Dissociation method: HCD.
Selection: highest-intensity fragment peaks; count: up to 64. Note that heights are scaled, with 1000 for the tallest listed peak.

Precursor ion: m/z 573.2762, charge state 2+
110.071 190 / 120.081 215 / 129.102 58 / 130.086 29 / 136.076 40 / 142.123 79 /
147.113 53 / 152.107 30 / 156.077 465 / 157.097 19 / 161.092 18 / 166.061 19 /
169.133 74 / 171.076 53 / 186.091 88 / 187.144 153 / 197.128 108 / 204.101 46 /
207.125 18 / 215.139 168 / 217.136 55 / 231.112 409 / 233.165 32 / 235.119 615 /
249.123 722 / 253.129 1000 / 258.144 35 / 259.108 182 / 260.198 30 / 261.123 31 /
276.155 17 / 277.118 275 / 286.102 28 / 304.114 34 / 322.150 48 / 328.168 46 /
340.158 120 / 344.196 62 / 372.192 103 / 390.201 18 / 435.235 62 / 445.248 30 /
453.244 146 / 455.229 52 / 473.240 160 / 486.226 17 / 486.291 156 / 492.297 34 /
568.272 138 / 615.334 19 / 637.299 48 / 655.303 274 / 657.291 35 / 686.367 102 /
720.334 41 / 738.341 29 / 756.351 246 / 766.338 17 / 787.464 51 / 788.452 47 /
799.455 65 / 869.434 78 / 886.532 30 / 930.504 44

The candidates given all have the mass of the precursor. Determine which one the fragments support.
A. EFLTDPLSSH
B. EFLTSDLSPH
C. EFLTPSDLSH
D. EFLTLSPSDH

EFLTSDLSPH, option B.

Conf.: confident
Peak assignments: 253.129 y2, 249.123 a2, 235.119 y2-H2O, 156.077 y1, 277.118 b2, 655.303 y6, 756.351 y7, 120.081 imm(F), 110.071 imm(H), 259.108 b2-H2O, 215.139 LT internal, 473.240 b4-H2O, 187.144 LT-CO internal, 453.244 y4, 568.272 y5, 340.158 y3, 197.128 LT-H2O internal, 372.192 b3-H2O, 869.434 y8, 435.235 y4-H2O, 637.299 y6-H2O, 322.150 y3-H2O, 304.114 TSD internal, 738.341 y7-H2O, 286.102 TSD-H2O internal, 390.201 b3